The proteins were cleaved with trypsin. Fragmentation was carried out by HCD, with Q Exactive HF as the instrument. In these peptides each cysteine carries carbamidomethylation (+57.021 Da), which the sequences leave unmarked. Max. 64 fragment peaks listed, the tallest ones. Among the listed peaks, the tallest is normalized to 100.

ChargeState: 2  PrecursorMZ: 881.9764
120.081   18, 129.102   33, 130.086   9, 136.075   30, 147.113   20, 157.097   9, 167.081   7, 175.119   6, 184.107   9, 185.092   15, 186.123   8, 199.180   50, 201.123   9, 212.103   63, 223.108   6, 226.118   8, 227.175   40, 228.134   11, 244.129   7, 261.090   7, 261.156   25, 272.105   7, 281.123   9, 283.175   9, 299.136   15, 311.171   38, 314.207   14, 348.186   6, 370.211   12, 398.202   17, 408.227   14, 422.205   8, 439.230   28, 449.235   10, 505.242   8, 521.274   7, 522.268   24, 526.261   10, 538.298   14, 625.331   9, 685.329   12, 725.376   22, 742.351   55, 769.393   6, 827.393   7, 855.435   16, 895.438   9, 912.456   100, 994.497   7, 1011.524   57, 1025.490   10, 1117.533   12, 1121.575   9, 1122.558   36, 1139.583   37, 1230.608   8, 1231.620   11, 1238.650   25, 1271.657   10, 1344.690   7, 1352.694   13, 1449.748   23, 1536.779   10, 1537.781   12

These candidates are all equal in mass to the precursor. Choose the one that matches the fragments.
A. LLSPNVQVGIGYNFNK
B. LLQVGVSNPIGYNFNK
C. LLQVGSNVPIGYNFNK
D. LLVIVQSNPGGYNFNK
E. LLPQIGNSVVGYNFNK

The answer is A. Matched b and y ions by option: 17 for A, 9 for B, 9 for C, 8 for D and 8 for E.

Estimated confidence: 0.99
Ion assignments: [(147.113, "y(1)"), (261.156, "y(2)"), (408.227, "y(3)"), (522.268, "y(4)"), (685.329, "y(5)"), (742.351, "y(6)"), (855.435, "y(7)"), (912.456, "y(8)"), (1011.524, "y(9)"), (1139.583, "y(10)"), (1238.650, "y(11)"), (1352.694, "y(12)"), (1449.748, "y(13)"), (725.376, "y(13)++"), (1536.779, "y(14)"), (227.175, "b(2)"), (314.207, "b(3)"), (129.102, "y(1)-H2O"), (130.086, "y(1)-NH3"), (244.129, "y(2)-NH3"), (505.242, "y(4)-NH3"), (895.438, "y(8)-NH3"), (994.497, "y(9)-NH3"), (1122.558, "y(10)-NH3"), (199.180, "a(2)"), (157.097, "int(VG)"), (167.081, "int(SP-H2O)"), (184.107, "int(PN-CO)"), (185.092, "int(SP)"), (201.123, "int(LS)"), (212.103, "int(PN)"), (228.134, "int(VQ)"), (281.123, "int(SPN-H2O)"), (299.136, "int(SPN)"), (311.171, "int(PNV)"), (398.202, "int(SPNV)"), (439.230, "int(PNVQ)"), (538.298, "int(PNVQV)"), (120.081, "imm(F)"), (136.075, "imm(Y)"), (1537.781, "y(14) iso1")]